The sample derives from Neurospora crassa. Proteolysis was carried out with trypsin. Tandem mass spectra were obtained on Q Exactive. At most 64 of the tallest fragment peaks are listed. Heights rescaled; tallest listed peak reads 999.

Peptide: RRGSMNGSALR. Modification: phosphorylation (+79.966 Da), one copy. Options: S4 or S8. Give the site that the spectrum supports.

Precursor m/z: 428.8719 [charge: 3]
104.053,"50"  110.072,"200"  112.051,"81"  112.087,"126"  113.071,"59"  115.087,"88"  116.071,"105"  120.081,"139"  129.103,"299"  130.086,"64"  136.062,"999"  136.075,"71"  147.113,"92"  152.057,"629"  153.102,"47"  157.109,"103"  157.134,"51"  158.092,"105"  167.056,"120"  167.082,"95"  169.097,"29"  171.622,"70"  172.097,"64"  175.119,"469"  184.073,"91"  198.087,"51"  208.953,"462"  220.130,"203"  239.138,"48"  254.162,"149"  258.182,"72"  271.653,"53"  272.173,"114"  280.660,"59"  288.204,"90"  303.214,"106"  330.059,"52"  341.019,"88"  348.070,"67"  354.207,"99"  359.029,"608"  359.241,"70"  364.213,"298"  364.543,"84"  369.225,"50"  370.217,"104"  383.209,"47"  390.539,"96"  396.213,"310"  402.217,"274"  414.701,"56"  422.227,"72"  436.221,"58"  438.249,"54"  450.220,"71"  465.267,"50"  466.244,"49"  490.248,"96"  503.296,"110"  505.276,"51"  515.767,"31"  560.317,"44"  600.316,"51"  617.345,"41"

Supporting ion data: y5 at 503.296 and y6 at 617.345. Fit: S4, not S8. RRGS[Phospho]MNGSALR, with S4 as the site.

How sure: 0.99
Peaks accounted for: 175.119 is y1, 288.204 is y2, 359.241 is y3, 503.296 is y5, 617.345 is y6, 157.109 is b2^2, 158.092 is y1-17, 600.316 is y6-17, 515.767 is y10-98^2, 220.130 is b4-98^2, 414.701 is b8-98^2, 450.220 is b9-98^2, 396.213 is p-98^3, 104.053 is Imm-M, 112.087 is Imm-R-17